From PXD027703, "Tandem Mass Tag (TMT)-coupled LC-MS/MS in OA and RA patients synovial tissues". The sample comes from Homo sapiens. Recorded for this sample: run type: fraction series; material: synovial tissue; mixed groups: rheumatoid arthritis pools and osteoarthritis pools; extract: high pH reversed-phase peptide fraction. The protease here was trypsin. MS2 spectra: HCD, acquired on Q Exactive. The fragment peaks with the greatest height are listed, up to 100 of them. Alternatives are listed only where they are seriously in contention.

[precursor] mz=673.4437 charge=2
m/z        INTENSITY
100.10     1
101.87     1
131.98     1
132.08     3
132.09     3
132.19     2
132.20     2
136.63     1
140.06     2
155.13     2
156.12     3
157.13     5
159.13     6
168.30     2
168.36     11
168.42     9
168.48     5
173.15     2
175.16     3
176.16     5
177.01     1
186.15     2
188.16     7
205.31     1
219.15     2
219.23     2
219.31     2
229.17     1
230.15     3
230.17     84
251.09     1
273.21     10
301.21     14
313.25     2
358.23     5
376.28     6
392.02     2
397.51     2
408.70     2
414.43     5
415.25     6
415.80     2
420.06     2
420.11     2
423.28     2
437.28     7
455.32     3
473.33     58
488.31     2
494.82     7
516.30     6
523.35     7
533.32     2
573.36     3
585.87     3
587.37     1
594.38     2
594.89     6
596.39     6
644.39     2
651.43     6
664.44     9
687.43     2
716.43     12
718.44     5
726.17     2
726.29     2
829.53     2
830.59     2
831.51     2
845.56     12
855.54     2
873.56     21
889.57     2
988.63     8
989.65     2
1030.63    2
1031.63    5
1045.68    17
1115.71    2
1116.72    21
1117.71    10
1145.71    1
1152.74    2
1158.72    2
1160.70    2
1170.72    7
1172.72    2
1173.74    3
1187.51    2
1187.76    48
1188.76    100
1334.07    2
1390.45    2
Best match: [TMT6plex]-AGGTK[TMT6plex]PK[TMT6plex] [almost certain, 99%]
Monoisotopic mass: 1344.8698 Da; Intensity explained: 41%; Bond coverage: 6 of 6; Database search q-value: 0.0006
Fragment assignments: 230.17 (tag ion), 473.33 (y2), 873.56 (b5), 1045.68 (y6), 301.21 (b1), 845.56 (a5), 273.21 (a1), 664.44 (prec-H2O 2+), 523.35 (y6 2+), 437.28 (b5 2+), 376.28 (y1), 516.30 (b4), 415.25 (b3), 358.23 (b2), 573.36 (internal-GGTK[TMT6plex]), 455.32 (y2-H2O), 830.59 (y3), 488.31 (a4)